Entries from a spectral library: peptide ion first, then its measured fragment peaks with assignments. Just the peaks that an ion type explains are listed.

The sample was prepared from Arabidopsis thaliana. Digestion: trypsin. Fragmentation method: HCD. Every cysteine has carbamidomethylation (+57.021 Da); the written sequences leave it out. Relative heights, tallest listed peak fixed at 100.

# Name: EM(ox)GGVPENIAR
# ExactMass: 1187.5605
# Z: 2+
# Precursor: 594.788
m/z|Height|Ion
912.49|31|y9
855.47|5|y8
798.45|4|y7
699.38|100|y6
682.35|6|y6-NH3
602.33|6|y5
473.28|10|y4
454.23|3|int(PENI)
373.12|22|b4-H2O
350.19|8|y6++
341.15|6|int(PEN)
316.10|18|b3-H2O
277.09|3|b2
262.08|2|int(M(ox)GG)
259.07|8|b2-H2O
246.16|2|y2
213.09|6|b2-CH4SO
175.12|8|y1
ID confidence: 99%

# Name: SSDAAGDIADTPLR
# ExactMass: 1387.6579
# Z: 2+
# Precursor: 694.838
m/z|Height|Ion
1214.60|8|y12
1099.57|13|y11
1028.53|61|y10
957.50|100|y9
900.47|17|y8
785.45|53|y7
672.37|39|y6
601.33|17|y5
486.30|70|y4
432.17|6|b5
385.26|16|y3
368.23|14|y3-NH3
361.14|20|b4
343.12|8|b4-H2O
315.13|7|int(DAAG)
290.10|46|b3
272.09|32|b3-H2O
187.07|15|int(DA)
175.12|10|y1
175.07|10|b2
159.08|8|int(DA-CO)
157.06|13|b2-H2O
147.08|8|a2
ID confidence: 99%

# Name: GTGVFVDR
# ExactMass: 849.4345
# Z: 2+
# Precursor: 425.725
m/z|Height|Ion
692.37|44|y6
635.35|11|y5
536.28|100|y4
519.26|6|y4-NH3
389.21|41|y3
372.19|8|y3-NH3
362.17|5|int(FVD)
304.17|11|int(GVF)
290.15|20|y2
273.12|22|y2-NH3
247.14|10|int(VF)
219.15|26|int(VF-CO)
216.10|4|b3
198.09|36|b3-H2O
175.12|76|y1
159.08|16|b2
158.09|11|y1-NH3
157.10|5|int(GV)
141.07|28|b2-H2O
131.08|30|a2
129.10|41|int(GV-CO)
120.08|57|immonium F
112.09|5|immonium R-NH3
ID confidence: 99%

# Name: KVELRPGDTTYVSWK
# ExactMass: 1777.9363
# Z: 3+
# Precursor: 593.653
m/z|Height|Ion
1080.57|14|b10-NH3
825.93|76|y14++
776.39|61|y13++
767.89|13|y13-NH3++
711.87|27|y12++
540.79|16|b10-NH3++
420.22|42|y3
333.19|34|y2
159.09|100|immonium W
147.11|76|y1
ID confidence: 99%